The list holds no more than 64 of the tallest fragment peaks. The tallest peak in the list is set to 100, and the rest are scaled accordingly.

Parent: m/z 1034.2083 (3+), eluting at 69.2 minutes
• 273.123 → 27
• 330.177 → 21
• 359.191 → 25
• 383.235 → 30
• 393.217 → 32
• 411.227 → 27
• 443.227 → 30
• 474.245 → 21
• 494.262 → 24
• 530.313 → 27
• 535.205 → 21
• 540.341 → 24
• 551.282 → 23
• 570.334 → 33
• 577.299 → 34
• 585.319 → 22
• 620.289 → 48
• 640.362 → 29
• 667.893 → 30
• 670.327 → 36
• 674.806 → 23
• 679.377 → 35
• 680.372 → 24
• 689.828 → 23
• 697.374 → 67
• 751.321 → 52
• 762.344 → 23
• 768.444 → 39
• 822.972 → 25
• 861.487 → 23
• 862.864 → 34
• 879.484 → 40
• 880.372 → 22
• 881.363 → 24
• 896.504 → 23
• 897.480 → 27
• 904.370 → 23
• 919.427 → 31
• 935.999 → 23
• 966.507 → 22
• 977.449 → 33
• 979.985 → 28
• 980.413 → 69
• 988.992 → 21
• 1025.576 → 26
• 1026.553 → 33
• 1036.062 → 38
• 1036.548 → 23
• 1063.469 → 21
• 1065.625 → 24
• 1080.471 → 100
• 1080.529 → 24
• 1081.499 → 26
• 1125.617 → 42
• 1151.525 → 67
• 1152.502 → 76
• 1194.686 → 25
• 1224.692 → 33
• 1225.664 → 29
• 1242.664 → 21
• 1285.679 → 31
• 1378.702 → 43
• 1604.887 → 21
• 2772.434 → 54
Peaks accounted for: 620.289 -> y5, 751.321 -> y6 +M, 880.372 -> y7 +E, 1151.525 -> y10 +ATV, 2772.434 -> y26, 1026.553 -> b10, 1125.617 -> b11 +V, 1224.692 -> b12 +V, 273.123 -> y2-NH3, 443.227 -> y4-NH3, 1063.469 -> y9-NH3, 979.985 -> y18-NH3²⁺, 679.377 -> b7-H2O, 680.372 -> b7-NH3
Proposed peptides:
1. SLQPATVTVEVVPEIVSSLATVEMC[+57.0215]IGDR: 90%
Mods: carbamidomethylation on C25
Elemental formula: C133H226N34O46S2
Error: +6.4 ppm
Matched intensity: 25%
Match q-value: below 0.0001

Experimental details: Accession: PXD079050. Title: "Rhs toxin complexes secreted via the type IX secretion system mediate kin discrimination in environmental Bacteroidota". Source species: Chryseobacterium nematophagum. The study asks how Rhs toxin complexes (RtnA, RtnB, RtnC) of Chryseobacterium nematophagum are secreted and whether secretion depends on the type IX secretion system. Culture supernatant proteins (secretomes) from wild type and a T9SS mutant were compared by label-free proteomics, three replicates each. The sample: material: culture supernatant (secreted proteins); genotype: wild type; time: overnight culture; extract: TCA precipitation. Proteolysis: trypsin. The experiment used timsTOF HT as its mass spectrometer.